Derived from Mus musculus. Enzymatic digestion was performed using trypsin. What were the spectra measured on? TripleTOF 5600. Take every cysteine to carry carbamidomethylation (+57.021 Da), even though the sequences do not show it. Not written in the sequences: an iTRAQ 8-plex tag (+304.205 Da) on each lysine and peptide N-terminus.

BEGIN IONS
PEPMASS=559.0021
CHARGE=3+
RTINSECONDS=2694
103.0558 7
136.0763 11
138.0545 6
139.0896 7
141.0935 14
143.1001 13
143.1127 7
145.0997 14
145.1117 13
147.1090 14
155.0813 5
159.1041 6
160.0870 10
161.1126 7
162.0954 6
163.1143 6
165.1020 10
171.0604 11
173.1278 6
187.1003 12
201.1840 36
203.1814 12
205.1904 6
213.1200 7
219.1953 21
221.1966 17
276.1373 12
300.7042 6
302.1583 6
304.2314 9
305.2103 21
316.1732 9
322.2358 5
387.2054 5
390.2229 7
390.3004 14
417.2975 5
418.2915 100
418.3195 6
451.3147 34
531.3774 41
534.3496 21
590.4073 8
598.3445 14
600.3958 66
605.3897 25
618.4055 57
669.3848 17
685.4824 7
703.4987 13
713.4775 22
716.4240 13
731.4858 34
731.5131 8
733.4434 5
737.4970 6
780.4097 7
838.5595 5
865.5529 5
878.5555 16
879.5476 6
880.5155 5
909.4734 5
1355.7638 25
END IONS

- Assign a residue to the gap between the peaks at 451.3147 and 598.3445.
  The gap comes to 147.0298. The residue that fits is methionine (M) with oxidation, residue mass 147.0354.

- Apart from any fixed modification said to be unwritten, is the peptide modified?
  Yes, report oxidation on M8.

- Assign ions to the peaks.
  305.2103 intact tag, 390.3004 a1, 418.2915 b1, 451.3147 y1, 531.3774 b2, 534.3496 y2-CH4SO, 590.4073 a3, 598.3445 y2, 600.3958 b3-H2O, 605.3897 y3-CH4SO, 618.4055 b3, 669.3848 y3, 703.4987 a4, 713.4775 b4-H2O, 731.4858 b4, 733.4434 y4-CH4SO, 780.4097 y4-NH3, 878.5555 b5, 880.5155 y5-CH4SO

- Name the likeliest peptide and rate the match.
  LISLFQAM[Oxidation]K - confident, 99%

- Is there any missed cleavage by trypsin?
  None were missed.

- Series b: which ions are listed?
  b1, b2, b3, b4 and b5.

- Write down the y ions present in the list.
  y1, y2 and y3.

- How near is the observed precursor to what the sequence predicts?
  The mass error is -9.2 ppm, as the calculated m/z is 559.0073.